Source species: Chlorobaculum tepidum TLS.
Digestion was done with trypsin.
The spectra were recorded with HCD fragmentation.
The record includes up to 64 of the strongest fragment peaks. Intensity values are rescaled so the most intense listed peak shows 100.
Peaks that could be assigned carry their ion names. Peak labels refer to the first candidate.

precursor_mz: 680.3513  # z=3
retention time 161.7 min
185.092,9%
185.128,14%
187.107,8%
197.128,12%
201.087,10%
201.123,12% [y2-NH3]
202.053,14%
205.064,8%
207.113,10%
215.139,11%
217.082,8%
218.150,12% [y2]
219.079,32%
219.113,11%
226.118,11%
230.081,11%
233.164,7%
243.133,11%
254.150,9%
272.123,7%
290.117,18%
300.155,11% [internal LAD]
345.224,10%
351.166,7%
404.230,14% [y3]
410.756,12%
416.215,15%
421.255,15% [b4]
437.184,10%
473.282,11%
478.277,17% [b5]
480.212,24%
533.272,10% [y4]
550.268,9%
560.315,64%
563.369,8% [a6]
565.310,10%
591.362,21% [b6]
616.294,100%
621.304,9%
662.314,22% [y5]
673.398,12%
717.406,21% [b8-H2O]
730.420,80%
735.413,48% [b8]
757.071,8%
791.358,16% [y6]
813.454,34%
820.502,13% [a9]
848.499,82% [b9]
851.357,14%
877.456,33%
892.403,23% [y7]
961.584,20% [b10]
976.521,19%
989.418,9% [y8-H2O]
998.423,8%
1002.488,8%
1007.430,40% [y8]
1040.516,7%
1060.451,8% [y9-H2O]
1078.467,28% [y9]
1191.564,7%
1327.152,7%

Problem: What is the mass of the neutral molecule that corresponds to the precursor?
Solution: 2038.032 Da. Working: subtract the proton mass 1.00728 from the m/z, then multiply by 3.

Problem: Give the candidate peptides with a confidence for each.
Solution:
1. AVIHGISGILADTEEEWAK: 0.99
Looks chimeric with: AM[Oxidation]AFLADDFYM[Oxidation]GLSQAVR (3+), giving 219.079 -> b2, 290.117 -> b3, 345.224 -> y3, 437.184 -> b4, 473.282 -> y4, 550.268 -> b5, 560.315 -> y5, 621.304 -> b6, 673.398 -> y6, 730.420 -> y7, 851.357 -> b8, 877.456 -> y8, 998.423 -> b9, 1040.516 -> y9